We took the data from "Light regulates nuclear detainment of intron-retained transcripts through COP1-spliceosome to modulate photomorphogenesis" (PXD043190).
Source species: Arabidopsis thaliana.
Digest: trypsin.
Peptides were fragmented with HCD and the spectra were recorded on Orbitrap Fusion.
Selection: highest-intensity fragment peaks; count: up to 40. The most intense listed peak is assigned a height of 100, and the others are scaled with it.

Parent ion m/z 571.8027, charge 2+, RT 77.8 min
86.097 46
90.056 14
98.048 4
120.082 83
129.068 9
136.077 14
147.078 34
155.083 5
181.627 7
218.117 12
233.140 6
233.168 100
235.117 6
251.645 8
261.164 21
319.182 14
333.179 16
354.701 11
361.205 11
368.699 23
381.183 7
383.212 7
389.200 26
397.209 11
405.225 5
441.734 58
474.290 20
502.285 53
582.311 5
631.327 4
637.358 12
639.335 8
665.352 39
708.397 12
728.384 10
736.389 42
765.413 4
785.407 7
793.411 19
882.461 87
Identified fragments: 86.097 [immonium L/I], 90.056 [y1], 120.082 [immonium F], 129.068 [y2-H2O], 136.077 [immonium Y], 147.078 [y2], 155.083 [int. PG], 218.117 [y3], 233.168 [a2], 261.164 [b2], 381.183 [y4], 389.200 [int. PGPH], 441.734 [y9++], 502.285 [int. PGPHL], 582.311 [int. PHLYA], 631.327 [y6], 639.335 [int. PHLYAG], 665.352 [int. PGPHLY], 728.384 [y7], 785.407 [y8], 882.461 [y9]
Proposed peptides:
1. LFPGPHLYAGA: 99%
Precursor mass error: -1.0 ppm
Bonds covered: 8 of 10
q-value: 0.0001
Specificity: one end was not made by the enzyme